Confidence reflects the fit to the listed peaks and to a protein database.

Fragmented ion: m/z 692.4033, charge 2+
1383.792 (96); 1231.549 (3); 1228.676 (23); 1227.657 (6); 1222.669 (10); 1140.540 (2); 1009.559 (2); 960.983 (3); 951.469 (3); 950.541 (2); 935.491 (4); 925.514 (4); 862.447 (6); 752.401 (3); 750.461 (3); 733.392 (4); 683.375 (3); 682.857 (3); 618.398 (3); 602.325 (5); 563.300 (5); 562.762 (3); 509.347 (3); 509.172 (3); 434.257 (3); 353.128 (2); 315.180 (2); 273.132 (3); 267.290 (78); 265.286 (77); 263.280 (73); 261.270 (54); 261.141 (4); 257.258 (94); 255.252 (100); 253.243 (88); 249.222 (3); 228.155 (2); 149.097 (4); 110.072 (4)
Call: (tmtpro)-EEAVEAK(tmtpro) [70%]
Observed mass: 1382.792 Da
Fragment ions: 434.26 (b1); 563.30 (b2); 733.39 (b4); 750.46 (y4); 862.45 (b5); 950.54 (y6); 1383.79 (prec)

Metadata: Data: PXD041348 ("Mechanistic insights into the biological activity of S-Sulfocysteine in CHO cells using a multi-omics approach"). Sample from Cricetulus griseus. The sample: run type: fraction series; strain: CHO-K1 GS; material: cells; extract: tryptic peptides, high pH reversed-phase fraction; fraction: fraction 1. The digestion used trypsin. MS used: timsTOF Pro.